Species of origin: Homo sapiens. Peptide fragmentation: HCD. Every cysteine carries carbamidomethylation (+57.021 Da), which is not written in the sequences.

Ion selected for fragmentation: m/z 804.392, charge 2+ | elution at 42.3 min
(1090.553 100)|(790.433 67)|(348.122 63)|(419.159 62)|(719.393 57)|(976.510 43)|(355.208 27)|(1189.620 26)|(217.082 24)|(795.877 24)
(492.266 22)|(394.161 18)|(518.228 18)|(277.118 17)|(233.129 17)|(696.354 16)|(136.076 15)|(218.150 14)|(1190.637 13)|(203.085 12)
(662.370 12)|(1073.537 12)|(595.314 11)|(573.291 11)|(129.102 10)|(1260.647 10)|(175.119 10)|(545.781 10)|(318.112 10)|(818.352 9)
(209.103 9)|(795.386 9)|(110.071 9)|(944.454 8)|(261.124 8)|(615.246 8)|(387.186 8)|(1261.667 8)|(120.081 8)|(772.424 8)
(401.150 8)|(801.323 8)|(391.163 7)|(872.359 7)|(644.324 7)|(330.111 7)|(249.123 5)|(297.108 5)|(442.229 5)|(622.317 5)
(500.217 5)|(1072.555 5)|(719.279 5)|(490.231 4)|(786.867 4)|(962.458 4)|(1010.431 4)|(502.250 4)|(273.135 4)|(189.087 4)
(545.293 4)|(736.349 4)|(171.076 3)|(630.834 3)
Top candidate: TDMAVNWAGGLHHAK - 0.99
Modifications: none; Monoisotopic mass: 1606.7674 Da; Matched intensity: 77%; Cleavages seen: 11 of 14; Protein: Histone deacetylase 2 (HDAC2, Q92769); Protein positions: 130-144; Observed mass: 1606.769 Da
Assigned peaks:
(1090.553 100) y10|(790.433 67) y8|(348.122 63) b3|(419.159 62) b4|(719.393 57) y7|(976.510 43) y9|(355.208 27) y3|(1189.620 26) y11|(217.082 24) b2|(795.877 24) parent-NH3(2+)
(492.266 22) y4|(394.161 18) n/a|(518.228 18) b5|(277.118 17) n/a|(233.129 17) n/a|(696.354 16) y13(2+)|(136.076 15) n/a|(218.150 14) y2|(1190.637 13) n/a|(203.085 12) internal MA
(662.370 12) y6|(1073.537 12) n/a|(595.314 11) y11(2+)|(573.291 11) n/a|(129.102 10) y1-H2O|(1260.647 10) y12|(175.119 10) n/a|(545.781 10) y10(2+)|(318.112 10) internal DMA|(818.352 9) b7
(209.103 9) internal HA|(795.386 9) parent-H2O(2+)|(110.071 9) Imm-H|(944.454 8) n/a|(261.124 8) n/a|(615.246 8) b6-NH3|(387.186 8) n/a|(1261.667 8) n/a|(120.081 8) n/a|(772.424 8) n/a
(401.150 8) b4-H2O|(801.323 8) b7-NH3|(391.163 7) a4|(872.359 7) b8-NH3|(644.324 7) n/a|(330.111 7) b3-H2O|(249.123 5) n/a|(297.108 5) n/a|(442.229 5) n/a|(622.317 5) y12-NH3(2+)
(500.217 5) b5-H2O|(1072.555 5) n/a|(719.279 5) n/a|(490.231 4) a5|(786.867 4) n/a|(962.458 4) n/a|(1010.431 4) n/a|(502.250 4) n/a|(273.135 4) n/a|(189.087 4) a2
(545.293 4) n/a|(736.349 4) n/a|(171.076 3) n/a|(630.834 3) y12(2+)